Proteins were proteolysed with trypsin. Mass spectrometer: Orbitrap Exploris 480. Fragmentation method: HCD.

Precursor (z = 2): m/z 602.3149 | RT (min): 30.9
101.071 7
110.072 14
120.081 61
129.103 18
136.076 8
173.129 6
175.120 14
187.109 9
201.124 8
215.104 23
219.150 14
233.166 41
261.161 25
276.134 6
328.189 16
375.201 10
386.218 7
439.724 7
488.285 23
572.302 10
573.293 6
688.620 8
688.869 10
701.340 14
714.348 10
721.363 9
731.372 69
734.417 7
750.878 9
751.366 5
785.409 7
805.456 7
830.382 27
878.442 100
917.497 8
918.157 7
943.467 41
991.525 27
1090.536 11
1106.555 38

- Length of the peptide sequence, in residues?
  Length: 10 residues.

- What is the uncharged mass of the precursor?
  That works out to 1202.615 Da: (m/z − 1.00728) × 2.

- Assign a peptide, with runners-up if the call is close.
  IFLEEWGGPR (prob. 99%)

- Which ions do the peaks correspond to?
  175.120 → y(1)
386.218 → y(4)
572.302 → y(5)
701.340 → y(6)
830.382 → y(7)
943.467 → y(8)
1090.536 → y(9)
261.161 → b(2)
233.166 → a(2)
120.081 → immonium F

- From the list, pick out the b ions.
  b2.